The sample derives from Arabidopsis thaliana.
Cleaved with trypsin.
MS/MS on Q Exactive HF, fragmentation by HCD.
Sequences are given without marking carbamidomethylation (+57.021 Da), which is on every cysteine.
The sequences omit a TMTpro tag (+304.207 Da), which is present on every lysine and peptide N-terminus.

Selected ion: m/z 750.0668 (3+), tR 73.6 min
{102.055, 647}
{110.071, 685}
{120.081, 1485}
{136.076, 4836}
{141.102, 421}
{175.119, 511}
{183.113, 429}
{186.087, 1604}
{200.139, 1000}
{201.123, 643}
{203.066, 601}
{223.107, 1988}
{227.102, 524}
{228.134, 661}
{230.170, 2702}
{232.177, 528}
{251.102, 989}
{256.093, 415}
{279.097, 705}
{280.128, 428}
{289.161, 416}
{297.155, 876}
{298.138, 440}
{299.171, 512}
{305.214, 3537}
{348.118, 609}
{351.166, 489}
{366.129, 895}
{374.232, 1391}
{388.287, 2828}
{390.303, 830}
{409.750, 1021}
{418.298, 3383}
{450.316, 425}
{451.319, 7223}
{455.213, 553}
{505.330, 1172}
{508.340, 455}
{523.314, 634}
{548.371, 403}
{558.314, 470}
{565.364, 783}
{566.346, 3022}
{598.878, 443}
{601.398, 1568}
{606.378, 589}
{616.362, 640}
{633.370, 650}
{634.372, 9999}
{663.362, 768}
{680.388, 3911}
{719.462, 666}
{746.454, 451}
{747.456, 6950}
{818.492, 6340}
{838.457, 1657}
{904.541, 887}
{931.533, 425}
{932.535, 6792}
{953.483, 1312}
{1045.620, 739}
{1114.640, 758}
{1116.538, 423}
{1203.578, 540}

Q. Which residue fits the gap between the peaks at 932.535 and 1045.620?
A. Gap: 113.085 | Match: leucine or isoleucine (L/I) | Residue mass: 113.084

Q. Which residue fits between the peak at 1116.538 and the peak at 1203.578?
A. Between the peaks lies a gap of 87.040, matching serine (S), for which the residue mass is 87.032.

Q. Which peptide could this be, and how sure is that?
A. ISELANISYDSANDK (0.99)

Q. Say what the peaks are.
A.
102.055,Imm-E
136.076,Imm-Y
183.113,IS-18 internal
186.087,AN internal
200.139,NI-28 internal
201.123,IS internal
203.066,DS internal
223.107,SY-28 internal
228.134,NI internal
251.102,SY internal
279.097,YD internal
299.171,LAN internal
305.214,tag ion
348.118,SYD-18 internal
366.129,SYD internal
390.303,a1
418.298,b1
451.319,y1
505.330,b2
566.346,y2
606.378,a3
616.362,b3-18
634.372,b3
663.362,y3-17
680.388,y3
719.462,a4
747.456,b4
818.492,b5
838.457,y5
904.541,a6
932.535,b6
953.483,y6
1045.620,b7
1114.640,b8-18
1116.538,y7
1203.578,y8

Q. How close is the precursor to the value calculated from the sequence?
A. Theoretical m/z = 750.0699, thus error = -4.2 ppm.

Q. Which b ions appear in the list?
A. b1, b2, b3, b4, b5, b6 and b7.